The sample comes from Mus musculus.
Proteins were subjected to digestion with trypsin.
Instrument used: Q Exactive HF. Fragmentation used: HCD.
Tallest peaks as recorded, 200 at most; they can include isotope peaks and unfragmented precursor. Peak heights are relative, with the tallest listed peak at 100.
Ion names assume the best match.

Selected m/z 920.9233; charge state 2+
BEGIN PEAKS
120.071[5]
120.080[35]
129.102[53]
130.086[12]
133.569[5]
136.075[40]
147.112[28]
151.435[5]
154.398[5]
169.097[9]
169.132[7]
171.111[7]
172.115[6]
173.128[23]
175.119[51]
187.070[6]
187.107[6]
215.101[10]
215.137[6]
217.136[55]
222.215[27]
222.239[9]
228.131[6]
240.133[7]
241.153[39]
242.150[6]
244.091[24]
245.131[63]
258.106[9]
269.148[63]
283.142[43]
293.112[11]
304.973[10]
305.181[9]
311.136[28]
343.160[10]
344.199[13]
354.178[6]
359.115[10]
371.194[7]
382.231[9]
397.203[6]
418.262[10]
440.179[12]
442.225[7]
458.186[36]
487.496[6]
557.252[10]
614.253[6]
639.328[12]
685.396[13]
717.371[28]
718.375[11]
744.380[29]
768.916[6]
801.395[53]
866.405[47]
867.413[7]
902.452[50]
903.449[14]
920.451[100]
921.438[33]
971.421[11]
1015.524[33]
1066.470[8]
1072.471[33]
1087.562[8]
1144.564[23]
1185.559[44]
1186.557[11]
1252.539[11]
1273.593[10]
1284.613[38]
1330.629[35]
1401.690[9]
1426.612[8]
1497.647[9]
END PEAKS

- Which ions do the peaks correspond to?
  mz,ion
175.12,y1 +R
744.38,y8
801.40,y9 +G
902.45,y10 +T
1015.52,y11 +L
1144.56,y12 +E
1273.59,y13 +E
1330.63,y14 +G
1401.69,y15 +A
311.14,b2 +FY
440.18,b3 +E
371.19,y4-NH3
283.14,a2
258.11,internal EAG
120.08,immonium F
136.08,immonium Y
903.45,y10 isotope

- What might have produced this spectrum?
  {"FYEAGEELTGPGAMAAAR": 0.99}